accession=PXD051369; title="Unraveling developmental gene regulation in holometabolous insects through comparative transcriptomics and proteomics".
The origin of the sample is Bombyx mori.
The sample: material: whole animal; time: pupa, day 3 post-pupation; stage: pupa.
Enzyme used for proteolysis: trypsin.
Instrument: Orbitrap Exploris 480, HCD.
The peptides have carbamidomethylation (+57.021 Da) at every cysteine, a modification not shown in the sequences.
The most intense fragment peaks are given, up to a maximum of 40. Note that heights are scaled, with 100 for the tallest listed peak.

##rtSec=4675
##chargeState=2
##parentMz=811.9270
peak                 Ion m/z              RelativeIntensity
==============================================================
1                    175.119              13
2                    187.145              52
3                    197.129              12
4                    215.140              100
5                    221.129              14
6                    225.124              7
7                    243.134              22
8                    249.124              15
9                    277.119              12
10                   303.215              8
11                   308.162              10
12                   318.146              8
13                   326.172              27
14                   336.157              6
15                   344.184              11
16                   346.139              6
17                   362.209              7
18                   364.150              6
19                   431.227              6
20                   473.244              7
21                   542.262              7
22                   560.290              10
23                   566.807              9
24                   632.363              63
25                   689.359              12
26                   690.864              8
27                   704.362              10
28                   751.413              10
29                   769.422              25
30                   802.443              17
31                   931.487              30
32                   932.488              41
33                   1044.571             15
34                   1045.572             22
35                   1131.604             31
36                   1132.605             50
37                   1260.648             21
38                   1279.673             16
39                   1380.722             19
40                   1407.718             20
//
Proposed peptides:
1. EITFSLYHPTSTVK (prob. 99%)
Modified residues: none
Elemental formula: C75H115N17O23
Monoisotopic mass: 1621.8352 Da
Precursor mass error: +2.6 ppm
Matched intensity: 61%
Cleavages seen: 7 of 13
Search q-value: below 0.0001
Order taken from the database: E1-I2, P9-K14
Fragment annotation:
215.140	a2
221.129	internal TF-CO
225.124	b2-H2O
243.134	b2
249.124	internal TF
318.146	internal TFS-H2O
326.172	b3-H2O
336.157	internal TFS
344.184	b3
473.244	b4-H2O
566.807	y10^2
632.363	y6
690.864	y12^2
751.413	y7-H2O
769.422	y7
932.488	y8
1045.572	y9
1132.605	y10
1279.673	y11
1380.722	y12
Probably mixed in: TLFESIELEQEKR/2 at m/z 811.43, with y1 175.119, y2 303.215, b3 362.209, y5 689.359, y6 802.443, y7 931.487, y8 1044.571, y9 1131.604, y10 1260.648, y11 1407.718